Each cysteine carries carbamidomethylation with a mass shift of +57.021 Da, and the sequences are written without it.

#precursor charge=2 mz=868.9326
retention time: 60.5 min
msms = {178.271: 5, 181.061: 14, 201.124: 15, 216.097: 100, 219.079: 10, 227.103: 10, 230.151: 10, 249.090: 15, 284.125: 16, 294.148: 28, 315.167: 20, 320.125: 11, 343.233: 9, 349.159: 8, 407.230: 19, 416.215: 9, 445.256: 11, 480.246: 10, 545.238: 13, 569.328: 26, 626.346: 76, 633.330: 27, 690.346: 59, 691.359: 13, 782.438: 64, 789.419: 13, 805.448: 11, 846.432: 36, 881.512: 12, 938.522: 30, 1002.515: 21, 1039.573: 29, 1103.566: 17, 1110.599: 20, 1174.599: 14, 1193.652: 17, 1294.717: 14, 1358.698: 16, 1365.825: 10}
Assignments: 294.15 = y2+ +M[Oxidation]K | 407.23 = y3+ +L | 633.33 = y5+ +PE | 690.35 = y6+ +G | 789.42 = y7+ +V | 846.43 = y8+ +G | 1002.52 = y10+ +GV | 1103.57 = y11+ +T | 1174.60 = y12+ +A | 216.10 = b2+ +SQ | 315.17 = b3+ +V | 416.22 = b4+ +T | 230.15 = y2-CH4SO+ | 343.23 = y3-CH4SO+ | 569.33 = y5-CH4SO+ | 626.35 = y6-CH4SO+ | 782.44 = y8-CH4SO+ | 881.51 = y9-CH4SO+ | 938.52 = y10-CH4SO+ | 1039.57 = y11-CH4SO+ | 1358.70 = y14-CH4SO+ | 545.24 = b5-H2O+ | 201.12 = int(VT) | 219.08 = int(M[Oxidation]A) | 227.10 = int(PE) | 249.09 = int(TM[Oxidation]) | 284.13 = int(GPE) | 320.13 = int(TM[Oxidation]A)
Assignment: SQVTM[Oxidation]ATGVGVGPELM[Oxidation]K
Confidence in the match: firm
Mods: oxidation on M5 and oxidation on M16; Monoisotopic mass: 1735.8485 Da; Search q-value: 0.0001; Protein match: Isopropylmalate dehydrogenase-like domain-containing protein (g.25621, A0A1B6FY74); Protein positions: 65-81; Measured neutral mass: 1735.851 Da

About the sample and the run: Sample conditions: organism: Cuerna striata; material: spermatostyles (pooled from several males); extract: SDS-PAGE gel slice, in-gel tryptic digest; fraction: gel slice 3. Enzyme: trypsin. Data were collected on Orbitrap Fusion Lumos.